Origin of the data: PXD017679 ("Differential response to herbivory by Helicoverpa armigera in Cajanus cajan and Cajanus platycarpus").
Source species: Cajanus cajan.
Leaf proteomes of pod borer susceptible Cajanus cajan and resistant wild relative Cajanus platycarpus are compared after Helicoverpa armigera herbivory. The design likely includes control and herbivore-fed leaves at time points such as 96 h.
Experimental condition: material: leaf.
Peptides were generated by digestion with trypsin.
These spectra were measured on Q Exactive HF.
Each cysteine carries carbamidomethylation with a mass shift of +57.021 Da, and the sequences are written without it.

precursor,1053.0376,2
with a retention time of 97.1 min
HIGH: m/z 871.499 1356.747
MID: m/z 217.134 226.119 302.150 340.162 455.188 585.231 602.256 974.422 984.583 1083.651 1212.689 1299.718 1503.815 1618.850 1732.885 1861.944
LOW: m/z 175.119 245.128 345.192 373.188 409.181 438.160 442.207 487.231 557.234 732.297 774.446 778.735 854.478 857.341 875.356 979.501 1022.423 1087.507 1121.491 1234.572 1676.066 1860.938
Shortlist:
  FPGANDFGSEVIPGATSLGLR (near certain, 99%)
Modified residues: none | Elemental formula: C94H145N25O30 | Monoisotopic mass: 2104.0589 Da | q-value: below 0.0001 | Precursor neutral mass: 2104.061 Da
Annotated peaks:
mz,ion
871.50,y9
1356.75,y14
984.58,y10
1503.82,y15
1083.65,y11
455.19,int PGAND
226.12,int PGA
1299.72,y13
1618.85,y16
1212.69,y12
1732.89,y17
602.26,b6
340.16,int PGAN
217.13,a2
1861.94,y19 isotope
302.15,b3
585.23,b6-NH3
1860.94,y19
1234.57,b12
175.12,y1
345.19,a4
245.13,b2
1121.49,b11
373.19,b4
979.50,y20^2+
774.45,y8
854.48,y9-NH3
487.23,b5
1022.42,b10
732.30,b7-NH3